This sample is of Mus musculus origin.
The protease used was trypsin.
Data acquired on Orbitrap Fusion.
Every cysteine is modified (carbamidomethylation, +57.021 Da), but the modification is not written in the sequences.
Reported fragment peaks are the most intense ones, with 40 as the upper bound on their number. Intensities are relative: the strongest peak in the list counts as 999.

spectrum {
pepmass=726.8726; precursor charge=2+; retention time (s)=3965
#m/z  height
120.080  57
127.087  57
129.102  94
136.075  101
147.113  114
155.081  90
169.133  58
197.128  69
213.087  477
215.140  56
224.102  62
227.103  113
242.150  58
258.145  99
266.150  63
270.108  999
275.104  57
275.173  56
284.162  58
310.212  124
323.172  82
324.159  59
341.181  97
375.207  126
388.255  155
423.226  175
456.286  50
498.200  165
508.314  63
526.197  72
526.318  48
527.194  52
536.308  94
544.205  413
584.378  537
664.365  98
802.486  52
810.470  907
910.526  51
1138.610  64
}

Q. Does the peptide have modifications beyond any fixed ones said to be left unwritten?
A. Yes. Reportable: cyclisation to pyroglutamate on the N-terminus.

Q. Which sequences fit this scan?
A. {"[Gln->pyro-Glu]-QYGPDVPEPVLQK": "99%"}

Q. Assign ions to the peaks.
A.
| m/z | ion |
|---|---|
| 127.087 | internal GP-CO |
| 129.102 | y1-H2O |
| 136.075 | Y immonium |
| 147.113 | y1 |
| 155.081 | internal GP |
| 169.133 | internal VP-CO |
| 197.128 | internal VP |
| 213.087 | internal PD |
| 227.103 | internal PE |
| 242.150 | internal LQ |
| 258.145 | y2-NH3 |
| 270.108 | internal GPD |
| 275.104 | b2 |
| 275.173 | y2 |
| 310.212 | internal PVL |
| 324.159 | internal PEP |
| 388.255 | y3 |
| 423.226 | internal VPEP |
| 526.197 | b5-H2O |
| 536.308 | internal PEPVL |
| 544.205 | b5 |
| 584.378 | y5 |
| 664.365 | internal PEPVLQ |
| 810.470 | y7 |

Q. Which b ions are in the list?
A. b2 and b5.

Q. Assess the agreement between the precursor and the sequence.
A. Using the theoretical m/z of 726.8721, one obtains an error of +0.7 ppm.